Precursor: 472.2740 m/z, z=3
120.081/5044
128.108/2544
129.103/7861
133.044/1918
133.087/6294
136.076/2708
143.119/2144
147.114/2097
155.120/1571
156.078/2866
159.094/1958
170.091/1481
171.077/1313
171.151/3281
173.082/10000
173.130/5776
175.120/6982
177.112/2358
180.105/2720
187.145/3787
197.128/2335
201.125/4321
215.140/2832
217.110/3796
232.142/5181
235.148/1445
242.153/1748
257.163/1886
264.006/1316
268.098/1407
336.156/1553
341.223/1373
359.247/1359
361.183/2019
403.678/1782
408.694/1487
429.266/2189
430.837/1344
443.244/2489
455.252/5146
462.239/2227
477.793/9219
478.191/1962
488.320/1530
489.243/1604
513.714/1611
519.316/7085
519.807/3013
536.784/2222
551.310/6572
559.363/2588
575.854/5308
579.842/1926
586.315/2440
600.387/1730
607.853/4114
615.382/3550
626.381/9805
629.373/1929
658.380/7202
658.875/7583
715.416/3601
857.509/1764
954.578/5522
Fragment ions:
175.12	y1 +R
600.39	y5
429.27	y7²⁺ +KE
954.58	y8 +P
477.79	y8²⁺
551.31	y9²⁺ +M[Oxidation]
607.85	y10²⁺ +I
658.38	y11²⁺ +T
201.13	b2 +VT
575.85	y10-CH4SO²⁺
626.38	y11-CH4SO²⁺
173.13	a2
Sequence: VTIM[Oxidation]PKEIQLAR
Estimated confidence: 99%
Mods: oxidation on M4
Chemical formula: C62H111N17O18S
Calculated monoisotopic mass: 1413.8014 Da
Matched intensity: 32%
Bond coverage: 7 of 11
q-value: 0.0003
Neutral mass: 1413.800 Da

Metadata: The specimen is from Arabidopsis thaliana. The study asks how the Arabidopsis circadian clock keeps a near-24 h period across ambient temperatures, focusing on the clock repressors TOC1 and PRR5 and their temperature-dependent ubiquitination and degradation by the E3 ligase LKP2. Digestion: trypsin. The fragmentation method was HCD, and the measurements were made on Orbitrap Exploris 480.